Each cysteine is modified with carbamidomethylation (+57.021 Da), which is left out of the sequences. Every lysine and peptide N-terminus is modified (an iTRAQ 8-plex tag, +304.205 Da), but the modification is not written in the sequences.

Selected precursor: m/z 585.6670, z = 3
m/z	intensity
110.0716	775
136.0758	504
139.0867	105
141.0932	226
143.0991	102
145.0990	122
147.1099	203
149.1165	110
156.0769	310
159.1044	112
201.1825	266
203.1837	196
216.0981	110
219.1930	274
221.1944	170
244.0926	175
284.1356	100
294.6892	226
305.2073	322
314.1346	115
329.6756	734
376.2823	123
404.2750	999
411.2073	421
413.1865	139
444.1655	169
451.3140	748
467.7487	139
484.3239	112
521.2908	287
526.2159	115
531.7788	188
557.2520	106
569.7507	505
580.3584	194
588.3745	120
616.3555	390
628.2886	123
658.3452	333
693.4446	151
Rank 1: SEHYLQLEK
Estimated confidence: 0.99
Lower-ranked matches: nothing close
PTMs: only the fixed ones; Calculated monoisotopic mass: 1753.9824 Da; Matched intensity: 42%; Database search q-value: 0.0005; Neutral mass: 1753.979 Da
Fragment annotation:
m/z 110.0716: Imm-H
m/z 136.0758: Imm-Y
m/z 329.6756: b3++
m/z 411.2073: b4++
m/z 451.3140: y1+
m/z 467.7487: b5++
m/z 521.2908: b2+
m/z 531.7788: b6++
m/z 580.3584: y2+
m/z 658.3452: b3+
m/z 693.4446: y3+

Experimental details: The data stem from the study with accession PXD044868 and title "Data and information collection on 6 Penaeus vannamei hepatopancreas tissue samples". Sample organism: Penaeus vannamei. Shrimp (Penaeus vannamei) were injected with dsRNA against interferon regulatory factor (PvIRF) or control EGFP dsRNA, then infected with white spot syndrome virus 12 h later. Hepatopancreas was collected 12 h after infection, pooled into three subgroups per group, and profiled by iTRAQ quantitative proteomics. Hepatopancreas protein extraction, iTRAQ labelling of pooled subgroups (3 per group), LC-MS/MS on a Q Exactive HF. Sample details: material: hepatopancreas; treatment: white spot syndrome virus infection; time: 12 h post infection. Protease for the digest: trypsin. MS instrument: Q Exactive HF.